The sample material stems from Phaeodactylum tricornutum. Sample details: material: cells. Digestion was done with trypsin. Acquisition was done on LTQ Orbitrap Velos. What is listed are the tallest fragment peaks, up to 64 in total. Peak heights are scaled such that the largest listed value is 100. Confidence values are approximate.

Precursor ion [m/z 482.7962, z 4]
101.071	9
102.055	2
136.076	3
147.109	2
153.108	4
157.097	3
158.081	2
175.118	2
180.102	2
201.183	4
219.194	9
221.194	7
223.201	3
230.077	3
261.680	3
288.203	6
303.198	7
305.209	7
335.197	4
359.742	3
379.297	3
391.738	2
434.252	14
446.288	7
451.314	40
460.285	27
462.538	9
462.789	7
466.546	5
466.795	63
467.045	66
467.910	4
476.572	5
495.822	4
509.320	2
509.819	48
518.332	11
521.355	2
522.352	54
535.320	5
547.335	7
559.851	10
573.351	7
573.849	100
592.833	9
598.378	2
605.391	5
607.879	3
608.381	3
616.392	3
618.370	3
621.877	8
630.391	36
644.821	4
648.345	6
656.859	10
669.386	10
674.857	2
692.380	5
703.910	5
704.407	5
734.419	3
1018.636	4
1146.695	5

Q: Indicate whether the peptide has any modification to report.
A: Yes, as follows: an iTRAQ 8-plex tag on the N-terminus, oxidation on M9 and an iTRAQ 8-plex tag on K11.

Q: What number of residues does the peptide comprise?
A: 11 residues.

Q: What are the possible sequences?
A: [+304.2054]-FRPTIVQLM[+15.9949]AK[+304.2054] (99%)

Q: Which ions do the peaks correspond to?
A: b7++ (573.849) | prec-CH4SO++++ M+1 (467.045) | prec-CH4SO++++ (466.795) | y2 (522.352) | b6++ (509.819) | y1 (451.314) | b8++ (630.391) | b5++ (460.285) | y3 (669.386) | imm. Q (101.071) | b8-NH3++ (621.877) | cleaved tag (305.209) | y3-CH4SO++ (303.198) | y3-CH4SO (605.391) | b9++ M+1 (704.407) | b9++ (703.910) | b7 (1146.695) | b6 (1018.636) | y3++ (335.197) | y4-CH4SO++ (359.742) | b2 (608.381) | y2++ (261.680) | y4++ (391.738)

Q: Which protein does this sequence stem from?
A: Uncharacterized protein (PTTT1_LOCUS41820, A0A8J9TV23), residues 42 to 52.

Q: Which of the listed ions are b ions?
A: b2, b5, b6, b7, b8 and b9.

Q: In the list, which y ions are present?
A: y1, y2, y3 and y4.